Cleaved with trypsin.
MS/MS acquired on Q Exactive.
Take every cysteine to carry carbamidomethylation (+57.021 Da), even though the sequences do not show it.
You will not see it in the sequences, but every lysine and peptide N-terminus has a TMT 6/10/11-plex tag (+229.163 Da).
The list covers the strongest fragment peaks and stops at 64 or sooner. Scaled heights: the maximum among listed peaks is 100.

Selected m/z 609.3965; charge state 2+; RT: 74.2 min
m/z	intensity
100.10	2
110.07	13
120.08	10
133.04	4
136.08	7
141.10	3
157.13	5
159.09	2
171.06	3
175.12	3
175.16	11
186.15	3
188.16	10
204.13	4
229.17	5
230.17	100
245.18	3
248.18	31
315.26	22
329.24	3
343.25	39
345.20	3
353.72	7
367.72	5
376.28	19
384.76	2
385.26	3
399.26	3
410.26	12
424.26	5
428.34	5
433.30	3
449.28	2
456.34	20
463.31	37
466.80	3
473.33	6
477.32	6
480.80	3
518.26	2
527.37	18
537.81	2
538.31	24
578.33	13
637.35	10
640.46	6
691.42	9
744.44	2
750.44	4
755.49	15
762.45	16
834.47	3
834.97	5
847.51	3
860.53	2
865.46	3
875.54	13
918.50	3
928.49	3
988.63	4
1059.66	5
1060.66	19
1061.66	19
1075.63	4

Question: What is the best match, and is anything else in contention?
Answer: LIAIDSK
Confidence in the match: high, 99%
Next best: nothing close

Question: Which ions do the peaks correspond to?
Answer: 376.28 (y1); 463.31 (y2); 578.33 (y3); 691.42 (y4); 762.45 (y5); 875.54 (y6); 343.25 (b1); 456.34 (b2); 527.37 (b3); 640.46 (b4); 755.49 (b5); 744.44 (y5-H2O); 315.26 (a1); 428.34 (a2); 230.17 (intact tag)